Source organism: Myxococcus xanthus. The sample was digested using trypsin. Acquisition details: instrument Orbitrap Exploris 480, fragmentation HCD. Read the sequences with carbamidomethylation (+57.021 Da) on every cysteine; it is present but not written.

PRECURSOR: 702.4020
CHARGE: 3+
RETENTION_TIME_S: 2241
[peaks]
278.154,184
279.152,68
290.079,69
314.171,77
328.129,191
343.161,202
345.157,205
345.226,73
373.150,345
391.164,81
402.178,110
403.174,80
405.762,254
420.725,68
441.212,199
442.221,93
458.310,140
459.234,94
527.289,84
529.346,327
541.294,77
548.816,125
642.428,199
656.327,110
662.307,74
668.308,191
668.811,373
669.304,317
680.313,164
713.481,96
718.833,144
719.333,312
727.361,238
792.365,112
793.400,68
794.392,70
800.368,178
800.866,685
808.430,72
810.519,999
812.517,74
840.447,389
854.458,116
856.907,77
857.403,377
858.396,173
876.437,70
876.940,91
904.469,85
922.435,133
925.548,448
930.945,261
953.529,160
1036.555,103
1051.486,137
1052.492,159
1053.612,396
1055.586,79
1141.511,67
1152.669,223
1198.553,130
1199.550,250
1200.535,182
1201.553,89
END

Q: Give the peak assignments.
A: b3 = 314.17, internal VQD = 343.16, y3 = 345.23, y8^2 = 405.76, y4 = 458.31, y5 = 529.35, b6 = 541.29, y6 = 642.43, b7 = 656.33, b8 = 727.36, y8 = 810.52, b9 = 840.45, y9 = 925.55, b10 = 953.53, y10 = 1053.61, y11 = 1152.67

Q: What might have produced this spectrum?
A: IAEAGVDALIVQDPAIALVAR
ID confidence: almost certain, 99%
Other candidates: none
Probably mixed in: ENFLYTHFEEICEIMK (3+), giving y2 = 278.15, b3 = 391.16, y5 = 680.31, y6 = 793.40, y7 = 922.44, y8 = 1051.49, y9 = 1198.55